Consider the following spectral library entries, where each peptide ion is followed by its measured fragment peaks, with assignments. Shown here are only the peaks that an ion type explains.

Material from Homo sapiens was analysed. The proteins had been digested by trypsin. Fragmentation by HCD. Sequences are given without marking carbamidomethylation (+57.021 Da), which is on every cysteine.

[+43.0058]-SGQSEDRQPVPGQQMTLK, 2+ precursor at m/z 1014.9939
147.113,317 <y1>
242.186,46 <y2-H2O>
257.125,42 <internal-QQ>
260.107,49 <internal-QM>
260.197,222 <y2>
273.118,60 <internal-GQS>
283.140,313 <internal-PGQ>
343.143,56 <internal-QMT-H2O>
361.155,43 <internal-QMT>
361.245,257 <y3>
411.199,388 <internal-PGQQ>
481.286,92 <internal-RQPV>
492.285,181 <y4>
542.238,134 <internal-PGQQM>
603.321,45 <y5-NH3>
620.343,92 <y5>
643.289,105 <internal-PGQQMT>
691.882,144 <y12++>
786.298,57 <b7-NH3>
803.329,113 <b7>
805.429,59 <y7>
884.470,80 <y8-H2O>
902.477,850 <y8>
914.357,60 <b8-NH3>
931.386,183 <b8>
1006.482,206 <precursor-NH3++>
1098.603,107 <y10>
1099.511,486 <a10>
1110.480,390 <b10-NH3>
1127.508,999 <b10>
1281.587,56 <b12>
1409.634,97 <b13>
1537.690,44 <b14>
ID confidence: firm

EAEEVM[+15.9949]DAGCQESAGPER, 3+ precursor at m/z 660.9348
155.081,64 <internal-GP>
173.092,61 <a2>
175.119,262 <y1>
183.076,81 <b2-H2O>
201.086,48 <b2>
218.060,45 <internal-GC>
241.082,197 <internal-EE-H2O>
258.109,56 <internal-QE>
259.092,98 <internal-EE>
263.069,70 <internal-M[+15.9949]D>
289.094,56 <internal-CQ>
312.118,170 <b3-H2O>
362.135,64 <internal-VM[+15.9949]D>
391.125,47 <internal-M[+15.9949]DAG>
401.212,204 <y3>
428.197,51 <y8-H2O++>
441.161,72 <b4-H2O>
458.235,721 <y4>
459.172,61 <b4>
508.708,92 <y9-NH3++>
529.276,460 <y5>
540.225,85 <b5-H2O>
558.235,77 <b5>
616.302,999 <y6>
745.347,477 <y7>
802.301,99 <b7-H2O>
873.414,385 <y8>
1033.441,75 <y9>
1090.454,201 <y10>
ID confidence: firm

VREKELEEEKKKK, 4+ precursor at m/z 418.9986
102.055,221 <imm. E>
129.102,999 <y1-H2O>
130.086,145 <y1-NH3>
147.112,166 <y1>
239.150,172 <b2-NH3>
256.176,81 <b2>
257.197,199 <y2-H2O>
257.689,48 <y4-NH3++>
266.201,57 <y4++>
275.208,94 <y2>
312.676,128 <b5-H2O++>
321.682,132 <b5++>
321.719,51 <y5-H2O++>
357.224,46 <a3>
385.217,96 <b3>
385.293,52 <y3-H2O>
386.236,60 <y6-H2O++>
396.235,63 <internal-REK-H2O>
403.302,94 <y3>
414.244,94 <internal-REK>
414.492,128 <precursor-H2O++++>
414.743,173 <precursor-H2O++++ 13C>
450.761,93 <y7-H2O++>
459.766,64 <y7++>
509.622,74 <b12+++>
513.314,192 <b4>
516.304,96 <y8++>
614.359,44 <a5>
624.343,58 <b5-H2O>
642.353,100 <b5>
ID confidence: firm